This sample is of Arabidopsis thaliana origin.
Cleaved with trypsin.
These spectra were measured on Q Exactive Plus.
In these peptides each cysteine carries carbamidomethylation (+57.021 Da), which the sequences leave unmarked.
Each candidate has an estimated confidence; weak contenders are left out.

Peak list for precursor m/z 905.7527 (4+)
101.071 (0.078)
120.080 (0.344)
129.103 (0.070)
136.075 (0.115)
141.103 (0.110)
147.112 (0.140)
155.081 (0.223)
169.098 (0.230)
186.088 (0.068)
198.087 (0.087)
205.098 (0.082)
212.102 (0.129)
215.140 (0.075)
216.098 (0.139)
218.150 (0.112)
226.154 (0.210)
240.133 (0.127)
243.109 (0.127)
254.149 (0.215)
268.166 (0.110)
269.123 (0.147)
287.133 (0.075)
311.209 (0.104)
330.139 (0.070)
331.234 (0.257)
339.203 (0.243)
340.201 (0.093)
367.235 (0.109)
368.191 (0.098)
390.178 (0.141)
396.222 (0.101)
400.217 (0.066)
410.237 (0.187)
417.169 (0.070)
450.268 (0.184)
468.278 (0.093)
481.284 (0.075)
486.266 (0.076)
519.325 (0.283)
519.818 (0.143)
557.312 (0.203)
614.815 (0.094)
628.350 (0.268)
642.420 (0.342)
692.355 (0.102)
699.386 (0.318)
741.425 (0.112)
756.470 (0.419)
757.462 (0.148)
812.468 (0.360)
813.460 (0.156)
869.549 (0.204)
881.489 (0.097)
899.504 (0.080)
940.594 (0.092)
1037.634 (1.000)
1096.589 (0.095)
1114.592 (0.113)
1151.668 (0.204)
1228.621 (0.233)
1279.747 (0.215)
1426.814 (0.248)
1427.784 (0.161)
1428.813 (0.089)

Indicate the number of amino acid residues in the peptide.
It has 37 residues.

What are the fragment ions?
{"y1+ +K": 147.112, "y2+ +A": 218.150, "y3+ +L": 331.234, "y6+ +PTI": 642.420, "y7+ +N": 756.470, "y8+ +I": 869.549, "y9+ +A": 940.594, "y10+ +P": 1037.634, "y10++": 519.325, "y11+ +N": 1151.668, "y13+ +GA": 1279.747, "y14+ +F": 1426.814, "b2+ +AP": 169.098, "b3+ +A": 240.133, "b4+ +V": 339.203, "b5+ +A": 410.237, "b6+ +F": 557.312, "b7+ +A": 628.350, "b8+ +A": 699.386, "b9+ +L": 812.468, "b10+ +S": 899.504, "b12+ +SQ": 1114.592, "b13+ +N": 1228.621, "y1-H2O+": 129.103, "b10-H2O+": 881.489, "b12-H2O+": 1096.589, "a2+": 141.103, "a4+": 311.209, "int(PG)": 155.081, "int(AN)": 186.088, "int(SQ-H2O)": 198.087, "int(FG)": 205.098, "int(NP)": 212.102, "int(IT)": 215.140, "int(SQ)": 216.098, "int(QN)": 243.109, "int(PGV)": 254.149, "int(PAV)": 268.166, "int(NPG)": 269.123, "int(SQN)": 330.139, "int(PGVI)": 367.235, "int(NPGV)": 368.191, "int(FGAN)": 390.178, "int(NPAI)": 396.222, "int(TIAN)": 400.217, "Imm-Q": 101.071, "Imm-F": 120.080}

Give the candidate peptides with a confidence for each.
1. APAVAFAALSSQNPGVITIANTVFGANPAINPTILAK | very high

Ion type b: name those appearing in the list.
b2, b3, b4, b5, b6, b7, b8, b9, b10, b12 and b13.

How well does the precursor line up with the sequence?
With a calculated m/z of 905.7516, the error comes to +1.2 ppm.